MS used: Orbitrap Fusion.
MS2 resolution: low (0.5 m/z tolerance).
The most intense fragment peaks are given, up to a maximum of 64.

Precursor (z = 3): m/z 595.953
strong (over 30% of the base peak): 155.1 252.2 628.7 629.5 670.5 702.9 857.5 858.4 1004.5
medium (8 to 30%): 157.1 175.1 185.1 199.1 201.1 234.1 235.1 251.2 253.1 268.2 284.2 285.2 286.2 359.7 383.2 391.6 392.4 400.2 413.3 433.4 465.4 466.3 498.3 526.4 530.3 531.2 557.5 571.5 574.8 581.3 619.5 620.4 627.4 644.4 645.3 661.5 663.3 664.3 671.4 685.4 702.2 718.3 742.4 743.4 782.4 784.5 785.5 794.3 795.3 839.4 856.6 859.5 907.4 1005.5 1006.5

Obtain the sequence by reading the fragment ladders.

The precursor is at m/z 595.953, its charge is 3+, and its neutral mass is 1784.837 Da.

Reading the y ions from the C-terminus, with water plus a proton (19.018) as the start:
y? 155.1: +136.1 = an unread stretch
y? 252.2: +97.1 = P
y? 383.2: +131.0 = M
y? 530.3: +147.1 = perhaps F, or M(+15.99)
y? 645.3: +115.0 = D
y? 782.4: +137.1 = H
MH+ exceeds the last y ion by 1003.4, corresponding to an unread stretch

Series: b; read from: N-terminus; start: a proton (1.007):
b? 413.3: +412.3 = an unread stretch
b? 526.4: +113.1 = L/I
b? 627.4: +101.0 = T
b? 742.4: +115.0 = D
b? 857.5: +115.1 = D
b? 1004.5: +147.0 = F

From these steps alone: <gap 412.3>LTDDFHD<gap 147.1>MP<gap 136.1>. L = Leu or Ile.

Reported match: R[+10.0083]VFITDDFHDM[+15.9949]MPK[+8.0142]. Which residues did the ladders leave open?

412.3 Da is R[+10.0083]VF, whose residues add up to 412.246.
147.1 Da is M[+15.9949], whose residues add up to 147.035.
136.1 Da is K[+8.0142], whose residues add up to 136.109.
Total: 1784.834 Da calculated, 1784.837 Da from the precursor.

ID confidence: probable
Not ruled out: R[+10.0083]VFITDDFHDMM[+15.9949]PK[+8.0142] [outside chance]
Fragment matches (best match):
mz,ion
155.1,y1
252.2,y2
383.2,y3
530.3,y4
645.3,y5
782.4,y6
465.4,y7²⁺
413.3,b3
526.4,b4
627.4,b5
742.4,b6
857.5,b7
1004.5,b8
571.5,b9²⁺
628.7,b10²⁺
702.2,b11²⁺
498.3,a4
743.4,b6 isotope
858.4,b7 isotope
1005.5,b8 isotope